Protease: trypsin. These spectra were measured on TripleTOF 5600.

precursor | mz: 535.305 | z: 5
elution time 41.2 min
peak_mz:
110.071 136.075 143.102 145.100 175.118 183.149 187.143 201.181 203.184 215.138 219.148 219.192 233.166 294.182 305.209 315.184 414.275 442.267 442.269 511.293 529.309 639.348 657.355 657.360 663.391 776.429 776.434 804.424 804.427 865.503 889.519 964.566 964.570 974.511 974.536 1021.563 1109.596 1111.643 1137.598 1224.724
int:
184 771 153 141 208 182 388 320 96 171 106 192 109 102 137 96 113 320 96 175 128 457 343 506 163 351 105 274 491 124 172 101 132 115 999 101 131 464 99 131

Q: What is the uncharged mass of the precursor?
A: 2671.489 Da, obtained as 5 × (m/z − 1.00728).

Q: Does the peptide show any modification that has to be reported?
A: Yes. To report: an iTRAQ 8-plex tag on the N-terminus and an iTRAQ 8-plex tag on K15.

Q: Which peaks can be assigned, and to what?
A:
| m/z | ion |
|---|---|
| 110.071 | imm. H |
| 136.075 | imm. Y |
| 175.118 | y1 |
| 187.143 | internal-IT-CO |
| 215.138 | internal-IT |
| 305.209 | cleaved tag |
| 414.275 | a1 |
| 442.269 | b1 |
| 511.293 | b2-H2O |
| 529.309 | b2 |
| 639.348 | b3-H2O |
| 657.360 | b3 |
| 663.391 | y8²⁺ |
| 776.434 | a4 |
| 804.427 | b4 |
| 865.503 | y4 |
| 964.570 | y5 |
| 974.536 | b6 |
| 1109.596 | a7 |
| 1111.643 | y6 |
| 1137.598 | b7 |
| 1224.724 | y7 |

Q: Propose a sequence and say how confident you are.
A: [iTRAQ8plex]-HSQFIGYPITLFVEK[iTRAQ8plex]ER
Est. probability: 0.99